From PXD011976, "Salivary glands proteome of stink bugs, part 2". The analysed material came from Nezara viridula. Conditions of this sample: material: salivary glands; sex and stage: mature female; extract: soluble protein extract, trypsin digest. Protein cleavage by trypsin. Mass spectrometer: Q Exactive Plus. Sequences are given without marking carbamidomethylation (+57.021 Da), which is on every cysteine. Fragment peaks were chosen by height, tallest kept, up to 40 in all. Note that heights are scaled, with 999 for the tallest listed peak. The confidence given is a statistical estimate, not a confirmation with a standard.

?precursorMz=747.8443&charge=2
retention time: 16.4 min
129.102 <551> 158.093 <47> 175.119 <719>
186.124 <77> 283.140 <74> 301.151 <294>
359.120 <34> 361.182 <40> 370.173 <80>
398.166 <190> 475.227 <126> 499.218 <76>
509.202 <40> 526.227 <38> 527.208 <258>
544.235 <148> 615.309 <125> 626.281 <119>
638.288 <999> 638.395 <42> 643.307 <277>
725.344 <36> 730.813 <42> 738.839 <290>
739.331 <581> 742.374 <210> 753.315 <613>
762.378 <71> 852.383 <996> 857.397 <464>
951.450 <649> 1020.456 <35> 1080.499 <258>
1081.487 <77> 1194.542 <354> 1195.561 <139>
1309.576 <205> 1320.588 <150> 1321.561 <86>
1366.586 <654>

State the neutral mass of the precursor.
The expression (m/z − 1.00728) × 2 evaluates to 1493.674 Da.

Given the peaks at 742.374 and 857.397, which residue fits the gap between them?
A gap of 115.023 fits aspartate (D), residue mass 115.027.

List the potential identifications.
KGDNEVVDYNADR
Reliability: 0.99

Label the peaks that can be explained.
175.119 = y1, 361.182 = y3, 475.227 = y4, 638.288 = y5, 753.315 = y6, 852.383 = y7, 951.450 = y8, 1080.499 = y9, 1194.542 = y10, 1309.576 = y11, 1366.586 = y12, 186.124 = b2, 301.151 = b3, 544.235 = b5, 643.307 = b6, 742.374 = b7, 857.397 = b8, 1020.456 = b9, 1320.588 = b12, 158.093 = y1-NH3, 283.140 = b3-H2O, 398.166 = b4-NH3, 526.227 = b5-H2O, 527.208 = b5-NH3, 626.281 = b6-NH3, 725.344 = b7-NH3, 615.309 = a6, 738.839 = precursor-H2O^2, 739.331 = precursor-NH3^2, 359.120 = int(DNE)

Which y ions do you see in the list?
y1, y3, y4, y5, y6, y7, y8, y9, y10, y11 and y12.

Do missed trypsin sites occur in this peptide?
1 missed: after K1.

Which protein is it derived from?
Protein disulfide-isomerase (NEZAVI_LOCUS9495, A0A9P0HDX3), residues 449 to 461.